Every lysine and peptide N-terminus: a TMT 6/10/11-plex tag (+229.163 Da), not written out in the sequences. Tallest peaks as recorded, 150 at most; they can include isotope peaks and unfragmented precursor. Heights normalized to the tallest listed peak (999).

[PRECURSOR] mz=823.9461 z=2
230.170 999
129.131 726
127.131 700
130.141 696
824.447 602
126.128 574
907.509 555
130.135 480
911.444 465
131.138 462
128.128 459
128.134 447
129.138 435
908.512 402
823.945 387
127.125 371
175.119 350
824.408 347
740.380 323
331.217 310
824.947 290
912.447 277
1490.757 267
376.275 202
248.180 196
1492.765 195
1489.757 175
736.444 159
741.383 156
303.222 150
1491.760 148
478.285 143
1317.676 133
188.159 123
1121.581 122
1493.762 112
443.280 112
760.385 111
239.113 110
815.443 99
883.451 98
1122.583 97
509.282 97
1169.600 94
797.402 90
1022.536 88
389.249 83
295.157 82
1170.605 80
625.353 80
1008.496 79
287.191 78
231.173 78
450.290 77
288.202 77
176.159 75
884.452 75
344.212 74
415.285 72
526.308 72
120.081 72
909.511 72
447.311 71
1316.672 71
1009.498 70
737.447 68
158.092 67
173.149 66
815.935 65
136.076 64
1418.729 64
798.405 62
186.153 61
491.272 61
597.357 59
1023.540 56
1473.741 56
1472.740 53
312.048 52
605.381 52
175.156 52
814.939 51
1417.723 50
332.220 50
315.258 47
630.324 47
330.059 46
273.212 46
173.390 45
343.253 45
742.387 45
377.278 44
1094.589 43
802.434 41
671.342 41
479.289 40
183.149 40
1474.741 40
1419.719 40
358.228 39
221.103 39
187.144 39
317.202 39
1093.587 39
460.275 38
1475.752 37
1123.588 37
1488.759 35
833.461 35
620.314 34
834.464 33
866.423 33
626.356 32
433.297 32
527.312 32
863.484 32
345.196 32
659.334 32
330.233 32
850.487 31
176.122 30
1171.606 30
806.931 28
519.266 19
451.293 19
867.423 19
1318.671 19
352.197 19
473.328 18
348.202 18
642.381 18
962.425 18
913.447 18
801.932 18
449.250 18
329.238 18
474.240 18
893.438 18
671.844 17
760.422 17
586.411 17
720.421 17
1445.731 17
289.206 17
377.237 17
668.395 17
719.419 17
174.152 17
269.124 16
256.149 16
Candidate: TFFDGNPIHTLR (prob. 0.99)
Modified residues: only the fixed ones | Calculated monoisotopic mass: 1645.8779 Da | Intensity explained: 76% | Backbone bonds with an ion: 11 of 11 | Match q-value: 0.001 | Observed mass: 1645.878 Da
Annotation: imm. F at 120.081, reporter at 126.128, reporter at 127.125, reporter at 127.131, reporter at 128.128, reporter at 128.134, reporter at 129.131, reporter at 129.138, reporter at 130.135, reporter at 130.141, reporter at 131.138, y1-NH3+ at 158.092, y1+ at 175.119, y1+ isotope at 176.122, int. HT-H2O at 221.103, tag ion at 230.170, tag ion isotope at 231.173, int. HT at 239.113, int. GNP at 269.124, y2+ at 288.202, y2+ isotope at 289.206, a1+ at 303.222, b1+ at 331.217, b1+ isotope at 332.220, int. PIH at 348.202, int. IHT at 352.197, y3+ at 389.249, int. PIHT at 449.250, a2+ at 450.290, a2+ isotope at 451.293, b2-H2O+ at 460.275, b2+ at 478.285, b2+ isotope at 479.289, y4-NH3+ at 509.282, y4+ at 526.308, y4+ isotope at 527.312, a3+ at 597.357, b3+ at 625.353, b3+ isotope at 626.356, b10-H2O++ at 671.342, b10-H2O++ isotope at 671.844, y6-NH3+ at 719.419, y6+ at 736.444, y6+ isotope at 737.447, b4+ at 740.380, b4+ isotope at 741.383, b4+ 2nd isotope at 742.387, b5+ at 797.402, b5+ isotope at 798.405, parent-H2O++ at 814.939, parent-H2O++ isotope at 815.443, parent++ at 823.945, parent++ isotope at 824.447, parent++ 2nd isotope at 824.947, y7-NH3+ at 833.461, y7-NH3+ isotope at 834.464, y7+ at 850.487, a6+ at 883.451, a6+ isotope at 884.452, b6-H2O+ at 893.438, y8+ at 907.509, y8+ isotope at 908.512, y8+ 2nd isotope at 909.511, b6+ at 911.444, b6+ isotope at 912.447, b6+ 2nd isotope at 913.447, b7+ at 1008.496, b7+ isotope at 1009.498, y9+ at 1022.536, y9+ isotope at 1023.540, a8+ at 1093.587, a8+ isotope at 1094.589, b8+ at 1121.581, b8+ isotope at 1122.583, b8+ 2nd isotope at 1123.588, y10+ at 1169.600, y10+ isotope at 1170.605, y10+ 2nd isotope at 1171.606, y11+ at 1316.672

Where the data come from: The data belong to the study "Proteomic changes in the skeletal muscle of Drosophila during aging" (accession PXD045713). Sample from Drosophila melanogaster. The sample: run type: fraction series; strain: w1118; material: thorax (skeletal muscle), male; mixed conditions: age 1 week and 8 weeks; fraction: 3. Enzymatic digestion was performed using trypsin. Instrument = Orbitrap Fusion; fragmentation = HCD.